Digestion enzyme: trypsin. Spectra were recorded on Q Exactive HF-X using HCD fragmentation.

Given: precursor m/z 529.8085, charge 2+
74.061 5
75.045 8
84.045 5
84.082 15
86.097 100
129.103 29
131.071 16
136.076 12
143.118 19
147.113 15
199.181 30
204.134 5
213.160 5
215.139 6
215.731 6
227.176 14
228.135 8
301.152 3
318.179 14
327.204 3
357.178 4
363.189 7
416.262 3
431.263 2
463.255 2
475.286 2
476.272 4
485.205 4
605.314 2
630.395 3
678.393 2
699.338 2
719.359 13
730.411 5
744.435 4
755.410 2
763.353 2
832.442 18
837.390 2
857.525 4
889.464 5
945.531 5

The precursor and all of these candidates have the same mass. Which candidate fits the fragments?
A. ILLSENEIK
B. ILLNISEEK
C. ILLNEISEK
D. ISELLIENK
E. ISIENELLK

C
Matches (b and y ions) = 5 for A, 6 for B, 8 for C, 2 for D and 2 for E.

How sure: high, 99%
Assignments: imm. E-H2O = 84.045; imm. K-NH3 = 84.082; imm. L/I = 86.097; y1-H2O = 129.103; y1 = 147.113; a2 = 199.181; b2 = 227.176; int(LN) = 228.135; int(LNE) = 357.178; y3 = 363.189; y4 = 476.272; y5 = 605.314; y6 = 719.359; y7 = 832.442; y8 = 945.531